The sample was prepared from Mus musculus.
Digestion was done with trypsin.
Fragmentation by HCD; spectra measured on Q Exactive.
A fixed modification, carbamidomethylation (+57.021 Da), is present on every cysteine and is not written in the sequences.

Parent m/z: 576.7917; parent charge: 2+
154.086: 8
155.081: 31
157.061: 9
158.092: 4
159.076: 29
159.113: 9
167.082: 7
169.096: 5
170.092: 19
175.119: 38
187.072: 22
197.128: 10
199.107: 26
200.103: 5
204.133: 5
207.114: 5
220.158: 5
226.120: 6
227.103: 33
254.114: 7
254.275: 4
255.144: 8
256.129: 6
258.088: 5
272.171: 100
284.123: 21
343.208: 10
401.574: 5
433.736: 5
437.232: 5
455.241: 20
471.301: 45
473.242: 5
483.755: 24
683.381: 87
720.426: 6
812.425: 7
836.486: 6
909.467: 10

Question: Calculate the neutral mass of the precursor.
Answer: Subtract 1.00728 from the m/z and multiply the result by 2: 1151.569 Da.

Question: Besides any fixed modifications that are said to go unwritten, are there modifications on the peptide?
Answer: No.

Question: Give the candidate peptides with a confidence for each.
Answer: DAGPEPDKAPR
Confidence in the match: 0.90

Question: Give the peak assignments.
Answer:
* 155.081 = internal-GP
* 158.092 = y1-NH3
* 159.076 = a2
* 169.096 = internal-AP
* 175.119 = y1
* 187.072 = b2
* 199.107 = internal-PE-CO
* 226.120 = internal-AGP
* 227.103 = internal-PE
* 255.144 = y2-NH3
* 272.171 = y2
* 284.123 = internal-GPE
* 343.208 = y3
* 455.241 = y8++
* 471.301 = y4
* 483.755 = y9++
* 683.381 = y6
* 812.425 = y7
* 909.467 = y8

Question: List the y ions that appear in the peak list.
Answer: y1, y2, y3, y4, y6, y7, y8 and y9.